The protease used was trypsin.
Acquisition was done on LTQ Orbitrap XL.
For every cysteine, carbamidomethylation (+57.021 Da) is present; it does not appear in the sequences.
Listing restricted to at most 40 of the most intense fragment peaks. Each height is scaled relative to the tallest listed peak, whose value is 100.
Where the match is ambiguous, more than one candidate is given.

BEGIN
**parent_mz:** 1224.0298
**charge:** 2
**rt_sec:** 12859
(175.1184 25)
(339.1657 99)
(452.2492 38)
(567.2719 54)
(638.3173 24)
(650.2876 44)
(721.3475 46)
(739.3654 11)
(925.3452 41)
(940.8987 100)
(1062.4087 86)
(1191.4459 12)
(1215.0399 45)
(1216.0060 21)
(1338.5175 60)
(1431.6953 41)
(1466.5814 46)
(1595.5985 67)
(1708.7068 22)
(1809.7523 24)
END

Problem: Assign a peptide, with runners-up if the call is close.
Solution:
* (pyro)-QQVLDATLEQFEHCDNMTER - high, 99%

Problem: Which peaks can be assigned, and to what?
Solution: 940.8987 is y15++, 339.1657 is b3, 1062.4087 is y8, 1595.5985 is y12, 1338.5175 is y10, 567.2719 is b5, 721.3475 is b7-H2O, 1466.5814 is y11, 1215.0399 is parent-H2O++, 650.2876 is y5, 925.3452 is y7, 452.2492 is b4, 175.1184 is y1, 638.3173 is b6, 1809.7523 is y14, 1708.7068 is y13, 1191.4459 is y9, 739.3654 is b7

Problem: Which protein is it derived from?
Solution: Aminopeptidase N (pepN, Q88LB8), residues 708 to 727.

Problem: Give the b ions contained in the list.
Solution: b3, b4, b5, b6 and b7.

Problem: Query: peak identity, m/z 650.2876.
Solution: The peak at m/z 650.2876 is y5: the last 5 residues (NMTER), charge 1+.

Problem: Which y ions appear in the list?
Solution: y1, y5, y7, y8, y9, y10, y11, y12, y13, y14 and y15.